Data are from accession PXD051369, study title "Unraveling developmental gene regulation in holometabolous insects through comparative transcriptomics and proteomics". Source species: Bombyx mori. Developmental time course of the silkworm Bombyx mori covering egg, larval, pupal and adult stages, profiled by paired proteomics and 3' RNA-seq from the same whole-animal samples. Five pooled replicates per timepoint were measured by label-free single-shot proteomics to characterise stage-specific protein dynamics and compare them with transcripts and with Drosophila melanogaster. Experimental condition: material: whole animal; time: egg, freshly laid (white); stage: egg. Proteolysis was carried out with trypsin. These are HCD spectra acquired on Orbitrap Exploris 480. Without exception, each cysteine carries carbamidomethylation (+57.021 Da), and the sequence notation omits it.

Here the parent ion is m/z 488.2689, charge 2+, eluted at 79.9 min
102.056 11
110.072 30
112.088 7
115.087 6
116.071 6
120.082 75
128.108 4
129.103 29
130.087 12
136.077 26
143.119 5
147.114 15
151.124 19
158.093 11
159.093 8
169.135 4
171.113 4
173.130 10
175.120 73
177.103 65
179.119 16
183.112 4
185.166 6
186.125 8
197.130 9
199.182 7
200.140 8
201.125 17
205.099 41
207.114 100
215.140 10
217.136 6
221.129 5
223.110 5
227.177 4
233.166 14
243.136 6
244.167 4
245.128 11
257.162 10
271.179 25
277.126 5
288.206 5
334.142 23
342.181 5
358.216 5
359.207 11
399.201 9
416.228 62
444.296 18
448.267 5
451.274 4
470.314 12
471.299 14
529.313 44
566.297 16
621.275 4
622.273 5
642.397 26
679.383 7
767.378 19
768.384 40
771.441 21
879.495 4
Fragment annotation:
  175.120 y1
  359.207 y3
  416.228 y4
  529.313 y5
  642.397 y6
  771.441 y7
  205.099 b2
  334.142 b3
  158.093 y1-NH3
  245.128 y2-NH3
  342.181 y3-NH3
  399.201 y4-NH3
  177.103 a2
  143.119 int(LG-CO)
  171.113 int(LG)
  199.182 int(LL-CO)
  215.140 int(EL-CO)
  227.177 int(LL)
  243.136 int(EL)
  102.056 Imm-E
  112.088 Imm-R-NH3
  120.082 Imm-F
Potential peptides:
1. GFELLGPSR	0.99
Modified residues: none
Theoretical neutral mass: 974.5185 Da
Precursor error: +4.8 ppm
Intensity explained: 48%
Backbone bonds with an ion: 6 of 8
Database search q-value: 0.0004
Neutral mass: 974.523 Da
Order not shown by the fragments: G1-F2, P7-S8